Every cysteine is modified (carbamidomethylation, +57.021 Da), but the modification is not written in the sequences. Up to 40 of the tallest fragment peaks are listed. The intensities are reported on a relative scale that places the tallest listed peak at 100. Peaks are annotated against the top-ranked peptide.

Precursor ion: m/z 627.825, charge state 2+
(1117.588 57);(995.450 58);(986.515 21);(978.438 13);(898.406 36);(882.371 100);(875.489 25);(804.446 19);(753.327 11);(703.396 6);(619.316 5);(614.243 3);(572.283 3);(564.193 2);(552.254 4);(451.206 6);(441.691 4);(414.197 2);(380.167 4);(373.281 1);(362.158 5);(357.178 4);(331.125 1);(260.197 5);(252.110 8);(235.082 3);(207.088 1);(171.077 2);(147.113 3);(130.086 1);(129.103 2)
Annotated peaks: 129.103 -> y1-H2O+, 130.086 -> y1-NH3+, 147.113 -> y1+, 235.082 -> b2-NH3+, 252.110 -> b2+, 260.197 -> y2+, 331.125 -> internal SNE, 357.178 -> internal NEI, 362.158 -> b3-H2O+, 373.281 -> y3+, 380.167 -> b3+, 441.691 -> b8++, 451.206 -> b4+, 552.254 -> b5+, 619.316 -> prec-NH3++, 703.396 -> y6+, 753.327 -> b7+, 804.446 -> y7+, 875.489 -> y8+, 882.371 -> b8+, 978.438 -> b9-NH3+, 986.515 -> y9-NH3+, 995.450 -> b9+, 1117.588 -> y10+
Top hit: HNQATSNEIIK - 99%
Modifications: none
Elemental formula: C52H87N17O19
Calculated monoisotopic mass: 1253.6364 Da
Explained intensity: 88%
Bond coverage: 9 of 10
Source protein: Olfactomedin-like protein 1 (OLFML1, Q6UWY5)
Residues: 228-238
Organism: Homo sapiens
Peptide ends: one end was not made by the enzyme
Stretches of unproven order: S6-N7

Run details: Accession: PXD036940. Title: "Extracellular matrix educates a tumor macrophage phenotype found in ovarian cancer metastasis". Biological source: Homo sapiens. Sample details: clinical group: ovarian cancer metastasis; extract: ECM enrichment, urea solubilization, trypsin digest. Cleaved with trypsin. These spectra were measured on Q Exactive.